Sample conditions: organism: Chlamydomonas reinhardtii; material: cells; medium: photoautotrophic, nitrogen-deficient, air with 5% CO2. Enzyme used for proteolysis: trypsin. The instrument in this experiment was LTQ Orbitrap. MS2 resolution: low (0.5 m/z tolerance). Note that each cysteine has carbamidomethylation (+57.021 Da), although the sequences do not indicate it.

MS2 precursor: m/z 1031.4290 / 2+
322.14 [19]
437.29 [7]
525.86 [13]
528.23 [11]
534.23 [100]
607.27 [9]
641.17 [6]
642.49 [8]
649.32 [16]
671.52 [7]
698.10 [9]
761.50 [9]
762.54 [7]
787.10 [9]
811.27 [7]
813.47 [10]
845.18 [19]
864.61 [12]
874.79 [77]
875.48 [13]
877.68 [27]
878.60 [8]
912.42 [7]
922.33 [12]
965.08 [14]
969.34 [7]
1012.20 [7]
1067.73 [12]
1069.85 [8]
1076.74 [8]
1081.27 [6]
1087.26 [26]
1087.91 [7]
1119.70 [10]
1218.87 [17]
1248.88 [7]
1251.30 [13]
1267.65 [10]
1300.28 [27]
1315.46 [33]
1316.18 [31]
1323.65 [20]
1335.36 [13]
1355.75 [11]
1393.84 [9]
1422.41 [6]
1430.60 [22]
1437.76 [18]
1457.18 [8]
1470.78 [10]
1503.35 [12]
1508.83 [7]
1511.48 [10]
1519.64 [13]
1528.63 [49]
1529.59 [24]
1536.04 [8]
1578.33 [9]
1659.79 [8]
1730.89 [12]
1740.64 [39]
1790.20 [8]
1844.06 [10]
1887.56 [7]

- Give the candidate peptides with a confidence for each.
  * S(+79.97)M(+15.99)PDVLGM(+15.99)ELDLDPDFR - confident, 99%

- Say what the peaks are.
  322.14 is y2; 437.29 is y3; 534.23 is y4; 649.32 is y5; 1119.70 is y9; 1323.65 is y11; 874.79 is y15++; 1528.63 is b13; 1740.64 is b15; 528.23 is b5-H3PO4; 641.17 is b6-H3PO4; 1315.46 is b12-H3PO4; 1430.60 is b13-H3PO4; 1529.59 is b13 13C

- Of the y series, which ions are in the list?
  y2, y3, y4, y5, y9, y11 and y15.